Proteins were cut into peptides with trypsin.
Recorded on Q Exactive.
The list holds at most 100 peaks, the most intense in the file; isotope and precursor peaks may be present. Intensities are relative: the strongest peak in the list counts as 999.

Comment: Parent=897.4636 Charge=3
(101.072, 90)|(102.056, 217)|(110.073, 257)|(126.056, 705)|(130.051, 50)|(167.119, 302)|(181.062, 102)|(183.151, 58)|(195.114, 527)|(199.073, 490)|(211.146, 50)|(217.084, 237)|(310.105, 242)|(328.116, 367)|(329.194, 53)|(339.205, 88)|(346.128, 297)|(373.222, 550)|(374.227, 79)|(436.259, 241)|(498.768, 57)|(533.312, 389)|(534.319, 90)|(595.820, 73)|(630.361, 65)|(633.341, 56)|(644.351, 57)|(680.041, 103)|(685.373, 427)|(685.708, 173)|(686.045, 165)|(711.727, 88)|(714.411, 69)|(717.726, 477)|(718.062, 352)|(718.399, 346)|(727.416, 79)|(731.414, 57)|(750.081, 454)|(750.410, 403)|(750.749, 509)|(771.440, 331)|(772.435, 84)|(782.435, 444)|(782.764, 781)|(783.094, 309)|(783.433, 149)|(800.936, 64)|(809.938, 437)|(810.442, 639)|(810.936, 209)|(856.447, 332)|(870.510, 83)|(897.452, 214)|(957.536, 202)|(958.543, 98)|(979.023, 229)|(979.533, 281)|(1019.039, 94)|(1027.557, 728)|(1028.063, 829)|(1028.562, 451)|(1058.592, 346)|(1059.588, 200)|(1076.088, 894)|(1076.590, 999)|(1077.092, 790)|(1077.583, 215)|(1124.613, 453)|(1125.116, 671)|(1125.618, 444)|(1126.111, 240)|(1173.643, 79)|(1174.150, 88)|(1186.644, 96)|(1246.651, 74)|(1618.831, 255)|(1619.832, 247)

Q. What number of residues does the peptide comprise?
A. It has 25 residues.

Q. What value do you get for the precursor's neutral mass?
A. (m/z − 1.00728) × 3 = 2689.369 Da.

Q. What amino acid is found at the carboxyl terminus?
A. R, that is, arginine.

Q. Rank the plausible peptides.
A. [+42.0106]-SSEPPPPPLQPPTHQTSVGLLDTPR
How sure: firm, 99%
Also possible: -

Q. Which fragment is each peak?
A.
1076.59	y20^2 M+1
1076.09	y20^2
1028.06	y19^2 M+1
1077.09	y20^2 M+2
782.76	y22^3 M+1
1027.56	y19^2
1125.12	y21^2 M+1
810.44	y15^2 M+1
373.22	y3
195.11	int(PP)
199.07	b2-18
1124.61	y21^2
1028.56	y19^2 M+2
1125.62	y21^2 M+2
782.44	y22^3
809.94	y15^2
533.31	int(PPPLQ)
328.12	b3-18
1058.59	y10
771.44	y7
783.09	y22^3 M+2
167.12	int(PP-28)
346.13	b3
979.53	y18^2 M+1
110.07	immonium H
436.26	int(PPLQ)
1126.11	y21^2 M+3
217.08	b2
979.02	y18^2
102.06	a1
957.54	y9
1059.59	y10 M+1
783.43	y22^3 M+3
958.54	y9 M+1
1186.64	y11
1019.04	y19-17^2
101.07	immonium Q
534.32	int(PPPLQ) M+1
339.21	int(PLQ)
870.51	y8
374.23	y3 M+1
714.41	y6
630.36	int(PPPPLQ)
800.94	y15-18^2
183.15	int(PL-28)
130.05	b1
211.15	int(PL)